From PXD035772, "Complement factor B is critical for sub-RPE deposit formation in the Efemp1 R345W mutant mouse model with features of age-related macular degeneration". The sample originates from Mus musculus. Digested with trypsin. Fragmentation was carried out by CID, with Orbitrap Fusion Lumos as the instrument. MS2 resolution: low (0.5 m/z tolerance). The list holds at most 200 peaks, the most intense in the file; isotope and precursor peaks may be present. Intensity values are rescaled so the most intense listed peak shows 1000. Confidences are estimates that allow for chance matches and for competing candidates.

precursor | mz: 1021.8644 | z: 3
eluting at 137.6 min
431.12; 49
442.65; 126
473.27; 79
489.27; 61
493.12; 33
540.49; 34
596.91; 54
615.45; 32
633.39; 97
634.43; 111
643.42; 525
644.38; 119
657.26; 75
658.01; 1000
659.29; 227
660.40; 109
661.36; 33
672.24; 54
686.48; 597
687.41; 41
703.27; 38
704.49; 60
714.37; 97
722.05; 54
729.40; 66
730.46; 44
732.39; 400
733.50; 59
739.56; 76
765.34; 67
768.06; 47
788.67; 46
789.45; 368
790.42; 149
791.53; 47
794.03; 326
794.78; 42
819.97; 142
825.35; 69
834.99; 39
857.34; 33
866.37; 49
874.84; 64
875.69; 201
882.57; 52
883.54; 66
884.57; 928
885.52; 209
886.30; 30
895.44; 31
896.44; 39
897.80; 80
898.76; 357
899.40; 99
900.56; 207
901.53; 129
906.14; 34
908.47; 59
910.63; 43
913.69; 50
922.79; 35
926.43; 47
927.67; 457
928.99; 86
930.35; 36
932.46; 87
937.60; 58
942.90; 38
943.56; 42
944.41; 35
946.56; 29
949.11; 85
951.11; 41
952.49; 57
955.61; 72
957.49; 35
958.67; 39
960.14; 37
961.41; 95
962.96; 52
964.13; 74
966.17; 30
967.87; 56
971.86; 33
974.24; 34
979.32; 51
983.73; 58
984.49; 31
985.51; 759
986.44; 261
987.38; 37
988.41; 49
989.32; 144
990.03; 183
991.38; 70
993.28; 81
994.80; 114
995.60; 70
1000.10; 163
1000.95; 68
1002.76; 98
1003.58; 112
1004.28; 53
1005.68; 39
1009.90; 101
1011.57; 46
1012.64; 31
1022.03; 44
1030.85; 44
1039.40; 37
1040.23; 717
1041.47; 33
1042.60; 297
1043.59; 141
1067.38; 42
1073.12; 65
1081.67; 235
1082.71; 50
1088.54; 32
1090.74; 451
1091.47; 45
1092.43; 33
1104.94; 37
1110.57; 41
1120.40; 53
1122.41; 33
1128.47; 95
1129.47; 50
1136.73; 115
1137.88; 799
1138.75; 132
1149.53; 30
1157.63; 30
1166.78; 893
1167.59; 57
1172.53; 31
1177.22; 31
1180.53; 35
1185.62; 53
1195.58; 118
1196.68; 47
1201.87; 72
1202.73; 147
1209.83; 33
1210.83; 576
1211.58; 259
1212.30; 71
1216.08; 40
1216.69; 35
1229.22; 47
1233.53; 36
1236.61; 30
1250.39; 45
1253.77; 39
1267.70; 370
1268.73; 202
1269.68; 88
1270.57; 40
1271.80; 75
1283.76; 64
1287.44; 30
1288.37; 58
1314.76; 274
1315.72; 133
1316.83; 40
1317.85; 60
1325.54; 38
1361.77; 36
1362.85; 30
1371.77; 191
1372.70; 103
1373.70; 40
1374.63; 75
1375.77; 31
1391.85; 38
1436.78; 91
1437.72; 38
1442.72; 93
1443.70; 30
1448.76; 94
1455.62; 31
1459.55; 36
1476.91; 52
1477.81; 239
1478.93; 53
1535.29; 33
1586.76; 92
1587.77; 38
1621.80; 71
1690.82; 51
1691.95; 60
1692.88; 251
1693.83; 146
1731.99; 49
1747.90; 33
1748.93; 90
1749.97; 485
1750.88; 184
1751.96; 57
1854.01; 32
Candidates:
#1 (tmt)-GSDGSVGPVGPAGPIGSAGP(ox)P(ox)GFP(ox)GAP(ox)GPK(tmt) (confidence 0.70)
#2 other (confidence 0.30)
Precursor neutral mass: 3062.571 Da
Fragment assignments: 643.42 y4; 884.57 y7 +P(ox)GA; 1314.76 y11; 658.01 y11++; 1371.77 y12 +G; 686.48 y12++; 1442.72 y13 +A; 1586.76 y15 +GS; 794.03 y15++; 898.76 y17++ +PI; 1854.01 y18 +G; 927.67 y18++; 1040.23 y21++ +GPA; 1166.78 y24++ +GPV; 489.27 b3 +(tmt)-GSD; 633.39 b5 +GS; 732.39 b6 +V; 789.45 b7 +G; 985.51 b9 +PV; 1042.60 b10 +G; 634.43 b13++ +PAG; 1477.81 b15 +PI; 1621.80 b17 +GS; 1692.88 b18 +A; 1749.97 b19 +G; 875.69 b19++; 932.46 b20++ +P(ox); 1090.74 b23++ +P(ox)GF; 1002.76 y20-H2O++; 714.37 b6-H2O or y5; 1137.88 y23++ or b24-H2O++; 1210.83 b12 or b26++; 1267.70 b13 or b27++; 644.38 y4 13C; 733.50 b6 13C; 790.42 b7 13C; 885.52 y7 13C; 986.44 b9 13C; 1043.59 b10 13C; 1315.72 y11 13C; 1372.70 y12 13C; 1443.70 y13 13C; 1478.93 b15 13C; 1587.77 y15 13C; 1693.83 b18 13C; 1750.88 b19 13C